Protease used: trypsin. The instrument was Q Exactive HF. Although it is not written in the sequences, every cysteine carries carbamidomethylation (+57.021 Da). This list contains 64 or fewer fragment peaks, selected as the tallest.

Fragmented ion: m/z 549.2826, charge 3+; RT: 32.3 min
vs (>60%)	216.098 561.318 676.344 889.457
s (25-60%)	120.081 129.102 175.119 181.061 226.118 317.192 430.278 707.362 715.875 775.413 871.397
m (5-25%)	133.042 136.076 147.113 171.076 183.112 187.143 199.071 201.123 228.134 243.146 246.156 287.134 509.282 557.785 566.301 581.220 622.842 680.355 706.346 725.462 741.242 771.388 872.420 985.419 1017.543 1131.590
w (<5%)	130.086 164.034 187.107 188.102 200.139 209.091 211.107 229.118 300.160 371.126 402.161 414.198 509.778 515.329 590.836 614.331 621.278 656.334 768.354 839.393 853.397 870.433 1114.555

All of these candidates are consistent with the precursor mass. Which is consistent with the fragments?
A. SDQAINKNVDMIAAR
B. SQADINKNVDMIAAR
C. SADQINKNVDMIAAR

Answer: B (SQADINKNVDMIAAR).

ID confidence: 0.99
Peak identities:
m/z 175.119: y1
m/z 188.102: a2
m/z 199.071: b2-NH3
m/z 200.139: int IN-CO
m/z 201.123: int DI-CO
m/z 216.098: b2
m/z 228.134: int IN
m/z 229.118: int DI
m/z 243.146: int NK
m/z 246.156: y2
m/z 287.134: b3
m/z 317.192: y3
m/z 402.161: b4
m/z 414.198: int ADIN
m/z 430.278: y4
m/z 509.282: y9^2
m/z 557.785: y10-NH3^2
m/z 561.318: y5
m/z 566.301: y10^2
m/z 614.331: y11-NH3^2
m/z 622.842: y11^2
m/z 676.344: y6
m/z 680.355: y12^2
m/z 707.362: y13-NH3^2
m/z 715.875: y13^2
m/z 771.388: y14-NH3^2
m/z 775.413: y7
m/z 889.457: y8
m/z 1017.543: y9
m/z 1131.590: y10